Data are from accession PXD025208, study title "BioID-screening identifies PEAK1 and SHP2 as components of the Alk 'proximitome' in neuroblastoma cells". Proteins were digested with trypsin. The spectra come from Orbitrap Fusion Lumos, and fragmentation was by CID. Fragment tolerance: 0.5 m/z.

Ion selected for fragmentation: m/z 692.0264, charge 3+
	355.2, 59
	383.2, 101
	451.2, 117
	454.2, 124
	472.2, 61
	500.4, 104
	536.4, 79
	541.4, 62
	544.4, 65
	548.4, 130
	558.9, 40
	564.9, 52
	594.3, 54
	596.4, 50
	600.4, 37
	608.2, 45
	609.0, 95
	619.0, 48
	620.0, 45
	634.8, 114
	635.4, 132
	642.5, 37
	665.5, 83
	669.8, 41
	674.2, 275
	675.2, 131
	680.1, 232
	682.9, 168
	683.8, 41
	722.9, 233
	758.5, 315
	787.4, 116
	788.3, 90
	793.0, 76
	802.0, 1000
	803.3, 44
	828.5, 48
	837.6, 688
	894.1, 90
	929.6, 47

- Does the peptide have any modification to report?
  Yes, report a TMTpro tag on K16.

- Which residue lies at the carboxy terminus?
  Lysine (K).

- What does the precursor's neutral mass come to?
  Computed: 2073.057 Da. Method: (m/z − 1.00728) × 3.

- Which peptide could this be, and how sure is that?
  ESALASADLEEEIHQK(tmtpro) (secure)

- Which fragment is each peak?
  b4-H2O+ = 383.2; y1+ = 451.2; b5-H2O+ = 454.2; b5+ = 472.2; y6++ = 544.4; y7++ = 609.0; y8++ = 665.5; b13++ = 680.1; y9++ = 722.9; y10++ = 758.5; y11++ = 802.0; y12++ = 837.6; y13++ = 894.1; y14++ = 929.6

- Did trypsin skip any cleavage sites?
  It has none.

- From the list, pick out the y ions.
  y1, y6, y7, y8, y9, y10, y11, y12, y13 and y14.

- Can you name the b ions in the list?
  b5 and b13.

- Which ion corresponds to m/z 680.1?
  Ion b13++ is the peak at m/z 680.1: the first 13 residues (ESALASADLEEEI), charge 2+.